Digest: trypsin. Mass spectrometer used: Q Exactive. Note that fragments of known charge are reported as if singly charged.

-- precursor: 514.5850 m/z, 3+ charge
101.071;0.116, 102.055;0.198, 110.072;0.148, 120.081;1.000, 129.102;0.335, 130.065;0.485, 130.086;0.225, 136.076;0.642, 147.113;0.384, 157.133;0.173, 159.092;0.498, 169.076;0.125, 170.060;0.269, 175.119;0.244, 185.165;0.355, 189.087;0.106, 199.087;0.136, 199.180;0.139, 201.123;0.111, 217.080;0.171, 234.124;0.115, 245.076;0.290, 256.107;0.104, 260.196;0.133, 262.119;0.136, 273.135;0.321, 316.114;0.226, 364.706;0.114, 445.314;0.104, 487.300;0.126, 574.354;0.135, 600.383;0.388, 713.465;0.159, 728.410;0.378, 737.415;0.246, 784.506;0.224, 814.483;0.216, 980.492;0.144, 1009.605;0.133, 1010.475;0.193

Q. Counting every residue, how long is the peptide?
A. 11 residues.

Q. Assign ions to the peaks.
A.
101.071: immonium Q
102.055: immonium E
120.081: immonium F
129.102: y1-H2O
130.086: y1-NH3
136.076: immonium Y
147.113: y1
159.092: immonium W
260.196: y2
273.135: a2
445.314: y3
574.354: y4
737.415: y5
980.492: y7

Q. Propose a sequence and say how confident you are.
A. NWFNDQYEK(+57.02)LK
Match confidence: 90%